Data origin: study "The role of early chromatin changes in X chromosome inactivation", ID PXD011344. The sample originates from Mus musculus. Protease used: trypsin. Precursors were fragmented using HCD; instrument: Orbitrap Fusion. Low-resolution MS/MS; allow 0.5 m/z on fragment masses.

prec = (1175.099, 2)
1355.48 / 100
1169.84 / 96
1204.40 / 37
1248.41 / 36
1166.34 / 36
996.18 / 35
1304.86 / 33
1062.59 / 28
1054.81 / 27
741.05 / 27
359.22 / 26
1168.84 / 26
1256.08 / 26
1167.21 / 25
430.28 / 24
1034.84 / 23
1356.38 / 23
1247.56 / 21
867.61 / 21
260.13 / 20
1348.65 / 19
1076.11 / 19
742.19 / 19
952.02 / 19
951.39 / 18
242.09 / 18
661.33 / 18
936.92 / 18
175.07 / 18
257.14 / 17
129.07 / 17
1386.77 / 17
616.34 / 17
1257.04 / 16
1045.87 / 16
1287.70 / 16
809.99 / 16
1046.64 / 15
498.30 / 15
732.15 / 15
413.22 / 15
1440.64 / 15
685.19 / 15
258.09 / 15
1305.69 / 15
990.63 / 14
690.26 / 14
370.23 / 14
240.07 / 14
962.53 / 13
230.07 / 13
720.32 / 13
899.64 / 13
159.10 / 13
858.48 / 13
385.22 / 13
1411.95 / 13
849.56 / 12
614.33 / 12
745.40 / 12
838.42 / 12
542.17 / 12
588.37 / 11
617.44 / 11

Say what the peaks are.
260.13 is y2+, 359.22 is y3+, 430.28 is y4+, 616.34 is y5+, 745.40 is y6+, 1287.70 is y11+, 990.63 is y17++, 242.09 is b2+, 370.23 is b3+, 498.30 is b4+, 661.33 is b5+, 1062.59 is b9+, 1204.40 is b11+, 996.18 is b17++, 129.07 is y1-H2O+, 413.22 is y4-NH3+, 1166.34 is prec-H2O++, 159.10 is imm(W)

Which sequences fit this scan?
LQQQYASDKAAWDVEWAVLK
Est. probability: 0.99

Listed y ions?
y2, y3, y4, y5, y6, y11 and y17.

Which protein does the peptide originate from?
Microtubule cross-linking factor 1 (Mtcl1, Q3UHU5), residues 1155 to 1174.